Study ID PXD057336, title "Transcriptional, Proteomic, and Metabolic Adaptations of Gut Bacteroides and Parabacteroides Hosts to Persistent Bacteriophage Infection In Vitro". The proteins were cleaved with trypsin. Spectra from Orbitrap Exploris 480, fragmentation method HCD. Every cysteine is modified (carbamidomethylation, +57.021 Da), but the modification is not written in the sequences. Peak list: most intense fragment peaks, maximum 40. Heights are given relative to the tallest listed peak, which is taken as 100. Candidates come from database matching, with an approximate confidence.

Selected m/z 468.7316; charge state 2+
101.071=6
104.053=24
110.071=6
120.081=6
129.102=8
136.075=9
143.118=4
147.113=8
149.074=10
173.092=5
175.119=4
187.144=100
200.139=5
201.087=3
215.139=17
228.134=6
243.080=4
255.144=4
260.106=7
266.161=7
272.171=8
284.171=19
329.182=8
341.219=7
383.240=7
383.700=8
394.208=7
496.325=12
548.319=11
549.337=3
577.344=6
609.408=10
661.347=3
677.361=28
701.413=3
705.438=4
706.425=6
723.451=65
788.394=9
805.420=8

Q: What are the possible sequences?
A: MQEYLPR
Estimated probability: 0.90

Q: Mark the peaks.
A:
101.071	immonium Q
104.053	immonium M
136.075	immonium Y
175.119	y1+
243.080	b2-NH3+
255.144	y2-NH3+
260.106	b2+
272.171	y2+
394.208	y6-H2O++
548.319	y4+
677.361	y5+
788.394	y6-NH3+
805.420	y6+
Further peaks fit a co-eluting peptide: TINILVHK [z=2] - y1+ 147.113, b2+ 215.139, y2+ 284.171, b3+ 329.182, y3+ 383.240, y4+ 496.325, y5+ 609.408, y6+ 723.451